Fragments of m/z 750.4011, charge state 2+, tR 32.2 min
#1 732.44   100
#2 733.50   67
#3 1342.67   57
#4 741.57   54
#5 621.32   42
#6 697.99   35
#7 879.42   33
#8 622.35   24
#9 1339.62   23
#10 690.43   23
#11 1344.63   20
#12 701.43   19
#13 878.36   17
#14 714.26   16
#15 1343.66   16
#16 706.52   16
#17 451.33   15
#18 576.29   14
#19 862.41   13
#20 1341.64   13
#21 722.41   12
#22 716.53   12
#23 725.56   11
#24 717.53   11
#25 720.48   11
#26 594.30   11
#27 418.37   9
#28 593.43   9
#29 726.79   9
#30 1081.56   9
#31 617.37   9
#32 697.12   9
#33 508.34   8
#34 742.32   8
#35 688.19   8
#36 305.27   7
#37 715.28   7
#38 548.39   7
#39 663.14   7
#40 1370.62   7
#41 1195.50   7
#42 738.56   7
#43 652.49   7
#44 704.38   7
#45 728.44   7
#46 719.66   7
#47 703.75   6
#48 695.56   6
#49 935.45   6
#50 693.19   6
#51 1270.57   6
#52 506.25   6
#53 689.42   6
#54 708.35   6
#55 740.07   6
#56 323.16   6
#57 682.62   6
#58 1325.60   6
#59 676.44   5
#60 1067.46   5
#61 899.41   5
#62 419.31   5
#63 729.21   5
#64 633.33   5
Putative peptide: (tmtpro)-NSDQEGGGK(tmtpro)
ID confidence: 99%
Molecular formula: C49[13C]14H104N14[15N]4O23
Monoisotopic mass: 1498.7873 Da
Protein match: Serine/arginine repetitive matrix protein 1 (SRRM1, Q8IYB3)
Protein's organism: Homo sapiens
Neutral mass: 1498.788 Da
Labelled peaks: 451.33: y1, 506.25: b2, 508.34: y2, 548.39: y3-NH3, 593.43: a3, 621.32: b3, 622.35: y4, 741.57: precursor-H2O++, 862.41: y6-NH3, 878.36: b5, 879.42: y6, 935.45: b6, 1081.56: y8

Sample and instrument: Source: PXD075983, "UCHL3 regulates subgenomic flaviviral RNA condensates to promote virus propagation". Species: Homo sapiens. Biotin-labelled proteins captured on streptavidin magnetic beads, eluted by boiling, digested, TMT labelled, peptides fractionated; LC-MS/MS on Q Exactive Orbitrap. Cleaved with trypsin. Spectra from Q Exactive HF, fragmentation method CID. Fragment m/z values are accurate only to about 0.5.